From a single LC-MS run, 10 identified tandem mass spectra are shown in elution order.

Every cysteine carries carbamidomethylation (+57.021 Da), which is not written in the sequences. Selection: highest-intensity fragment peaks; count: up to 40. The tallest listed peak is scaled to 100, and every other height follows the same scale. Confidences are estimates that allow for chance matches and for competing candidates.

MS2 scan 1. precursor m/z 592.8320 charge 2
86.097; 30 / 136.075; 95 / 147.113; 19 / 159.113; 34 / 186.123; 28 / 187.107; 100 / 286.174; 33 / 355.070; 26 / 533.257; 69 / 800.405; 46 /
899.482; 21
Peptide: SVVVGPIPDSSK (prob. 0.90)
PTMs: none; From protein: LacI family transcriptional regulator (NMQ05_16060, A0ACD4B4K3); Residues: 142-153
Interpreted peaks:
* 86.097 = imm(L/I)
* 147.113 = y1+
* 159.113 = a2+
* 187.107 = b2+
* 286.174 = b3+
* 533.257 = y5+
* 800.405 = y8+
* 899.482 = y9+

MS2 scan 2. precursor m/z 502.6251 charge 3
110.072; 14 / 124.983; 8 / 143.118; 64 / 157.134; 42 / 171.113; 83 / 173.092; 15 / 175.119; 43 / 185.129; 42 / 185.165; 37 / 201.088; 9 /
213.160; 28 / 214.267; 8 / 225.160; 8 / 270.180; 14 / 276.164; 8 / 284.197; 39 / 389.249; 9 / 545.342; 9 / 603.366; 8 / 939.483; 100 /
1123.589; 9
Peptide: VAVIAIPSHEKWR (prob. 0.90)
PTMs: none
Interpreted peaks:
* 110.072 = imm(H)
* 143.118 = a2+
* 157.134 = internal IA-CO
* 171.113 = b2+
* 175.119 = y1+
* 185.129 = internal IA
* 185.165 = internal VI-CO
* 213.160 = internal VI
* 270.180 = b3+
* 284.197 = internal AVI
* 939.483 = y7+
* 1123.589 = y9+

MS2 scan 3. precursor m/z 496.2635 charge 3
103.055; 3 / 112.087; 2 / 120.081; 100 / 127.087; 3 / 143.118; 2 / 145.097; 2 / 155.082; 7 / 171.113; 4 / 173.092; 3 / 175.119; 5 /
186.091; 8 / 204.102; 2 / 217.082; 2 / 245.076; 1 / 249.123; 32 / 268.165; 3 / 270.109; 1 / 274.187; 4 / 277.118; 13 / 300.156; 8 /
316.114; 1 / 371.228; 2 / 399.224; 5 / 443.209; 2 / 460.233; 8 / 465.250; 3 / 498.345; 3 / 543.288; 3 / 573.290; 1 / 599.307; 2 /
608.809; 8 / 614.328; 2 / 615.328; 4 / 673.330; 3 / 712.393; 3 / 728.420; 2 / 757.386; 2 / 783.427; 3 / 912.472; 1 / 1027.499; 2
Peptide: VAVEAELDSDVLAR (prob. 0.90)
PTMs: none; From protein: Probable cell division protein WhiA (whiA, A0A147F512); Residues: 43-56
Interpreted peaks:
* 112.087 = imm(R-NH3)
* 143.118 = a2+
* 171.113 = b2+
* 175.119 = y1+
* 371.228 = a4+
* 399.224 = b4+
* 599.307 = b6+
* 712.393 = b7+
* 757.386 = y7-H2O+

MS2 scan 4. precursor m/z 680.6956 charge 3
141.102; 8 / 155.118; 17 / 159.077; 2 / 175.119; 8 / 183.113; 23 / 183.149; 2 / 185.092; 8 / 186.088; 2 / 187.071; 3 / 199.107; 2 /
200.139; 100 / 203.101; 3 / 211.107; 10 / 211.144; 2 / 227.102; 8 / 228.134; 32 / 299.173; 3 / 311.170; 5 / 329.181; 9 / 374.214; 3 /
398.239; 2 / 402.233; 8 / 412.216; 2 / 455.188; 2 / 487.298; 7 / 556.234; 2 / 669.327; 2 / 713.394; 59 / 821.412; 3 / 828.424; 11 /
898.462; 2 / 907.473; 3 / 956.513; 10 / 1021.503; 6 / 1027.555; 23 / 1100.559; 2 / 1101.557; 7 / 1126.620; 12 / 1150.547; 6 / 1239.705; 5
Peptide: NLTTGEGGALVAKDPELAQR (prob. 0.99)
PTMs: none
Interpreted peaks:
* 159.077 = internal TG
* 175.119 = y1+
* 185.092 = internal TT-H2O
* 186.088 = internal GGA
* 187.071 = internal GE
* 199.107 = internal PE-CO
* 200.139 = a2+
* 203.101 = internal TT
* 211.107 = b2-NH3+
* 227.102 = internal PE
* 228.134 = b2+
* 299.173 = internal GGAL
* 311.170 = b3-H2O+
* 329.181 = b3+
* 374.214 = y3+
* 412.216 = b4-H2O+
* 487.298 = y4+
* 713.394 = y6+
* 828.424 = y7+
* 898.462 = y18-NH3++
* 956.513 = y8+
* 1027.555 = y9+
* 1126.620 = y10+
* 1239.705 = y11+

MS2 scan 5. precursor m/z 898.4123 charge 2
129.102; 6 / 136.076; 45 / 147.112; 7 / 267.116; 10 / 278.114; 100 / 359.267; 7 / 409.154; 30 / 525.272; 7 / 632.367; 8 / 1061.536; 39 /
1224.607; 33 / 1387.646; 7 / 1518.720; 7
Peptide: YNMYYGGVTDGDTIVK (prob. 0.90)
PTMs: none
Interpreted peaks:
* 129.102 = y1-H2O+
* 136.076 = imm(Y)
* 147.112 = y1+
* 278.114 = b2+
* 359.267 = y3+
* 409.154 = b3+
* 632.367 = y6+
* 1061.536 = y11+
* 1224.607 = y12+
* 1518.720 = y14+

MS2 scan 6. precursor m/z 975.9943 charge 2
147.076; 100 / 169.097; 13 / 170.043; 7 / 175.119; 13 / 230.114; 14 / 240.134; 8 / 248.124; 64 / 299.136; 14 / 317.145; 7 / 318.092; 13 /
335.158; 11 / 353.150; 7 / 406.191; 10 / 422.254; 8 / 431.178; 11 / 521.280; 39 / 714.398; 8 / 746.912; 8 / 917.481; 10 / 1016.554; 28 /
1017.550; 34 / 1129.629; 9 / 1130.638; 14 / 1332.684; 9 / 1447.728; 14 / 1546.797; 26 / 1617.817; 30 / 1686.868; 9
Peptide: IAQHAPALDVLSDDVASTQ (prob. 0.90)
PTMs: none
Interpreted peaks:
* 147.076 = y1+
* 169.097 = internal AP
* 230.114 = y2-H2O+
* 240.134 = internal APA
* 248.124 = y2+
* 317.145 = y3-H2O+
* 318.092 = internal SDD
* 335.158 = y3+
* 406.191 = y4+
* 431.178 = internal LSDD
* 521.280 = b5+
* 917.481 = b9+
* 1016.554 = b10+
* 1017.550 = b10+ isotope
* 1129.629 = b11+

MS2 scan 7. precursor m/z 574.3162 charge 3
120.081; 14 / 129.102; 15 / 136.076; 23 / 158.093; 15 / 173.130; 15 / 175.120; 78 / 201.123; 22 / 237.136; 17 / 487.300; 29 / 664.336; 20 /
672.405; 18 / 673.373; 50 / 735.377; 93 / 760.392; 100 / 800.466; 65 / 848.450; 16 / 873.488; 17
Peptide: HVQDIAALLSGEGAALR (prob. 0.99)
PTMs: none
Interpreted peaks:
* 158.093 = y1-NH3+
* 173.130 = internal LS-CO
* 175.120 = y1+
* 201.123 = internal LS
* 237.136 = b2+
* 487.300 = y5+
* 664.336 = b6+
* 673.373 = y7+
* 735.377 = b7+
* 760.392 = y8+
* 848.450 = b8+
* 873.488 = y9+

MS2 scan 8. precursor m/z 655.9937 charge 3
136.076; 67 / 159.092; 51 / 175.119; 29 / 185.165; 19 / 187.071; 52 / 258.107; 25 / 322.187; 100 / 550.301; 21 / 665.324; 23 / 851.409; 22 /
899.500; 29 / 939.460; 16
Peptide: GEAYQALAPTLWDIDFR (prob. 0.90)
PTMs: none; From protein: Valine--tRNA ligase (valS, A0AAD3X5E4); Residues: 202-218
Interpreted peaks:
* 136.076 = imm(Y)
* 159.092 = imm(W)
* 175.119 = y1+
* 187.071 = b2+
* 258.107 = b3+
* 322.187 = y2+
* 550.301 = y4+
* 665.324 = y5+
* 851.409 = y6+

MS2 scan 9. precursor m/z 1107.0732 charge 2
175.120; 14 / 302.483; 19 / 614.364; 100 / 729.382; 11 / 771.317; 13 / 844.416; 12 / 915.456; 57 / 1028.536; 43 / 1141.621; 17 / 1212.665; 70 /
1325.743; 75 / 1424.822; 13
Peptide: ATVDDTDAVIALLADDPISAAR (prob. 0.90)
PTMs: none
Interpreted peaks:
* 175.120 = y1+
* 614.364 = y6+
* 729.382 = y7+
* 771.317 = b8-H2O+
* 844.416 = y8+
* 915.456 = y9+
* 1028.536 = y10+
* 1141.621 = y11+
* 1212.665 = y12+
* 1325.743 = y13+
* 1424.822 = y14+

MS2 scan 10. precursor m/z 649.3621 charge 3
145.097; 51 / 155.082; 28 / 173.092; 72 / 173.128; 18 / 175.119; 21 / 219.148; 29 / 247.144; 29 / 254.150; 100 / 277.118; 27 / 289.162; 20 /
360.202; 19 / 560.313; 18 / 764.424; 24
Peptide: ATVFELDLDRILSLAGGR (prob. 0.90)
PTMs: none; From protein: Phenylalanine--tRNA ligase beta subunit (pheT, A0AAJ5VDG8); Residues: 718-735
Interpreted peaks:
* 145.097 = a2+
* 155.082 = b2-H2O+
* 173.092 = b2+
* 175.119 = y1+
* 219.148 = internal VF-CO
* 247.144 = internal VF
* 254.150 = b3-H2O+
* 277.118 = internal FE
* 289.162 = y3+
* 360.202 = y4+
* 560.313 = y6+
* 764.424 = y14++

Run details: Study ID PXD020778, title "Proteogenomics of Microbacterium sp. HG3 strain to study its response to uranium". Sample from Microbacterium sp. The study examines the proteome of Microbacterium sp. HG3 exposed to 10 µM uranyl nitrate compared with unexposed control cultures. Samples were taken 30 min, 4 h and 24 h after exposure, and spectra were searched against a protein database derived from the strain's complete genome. Sample details: strain: HG3. The digesting enzyme was trypsin. MS used: Q Exactive HF.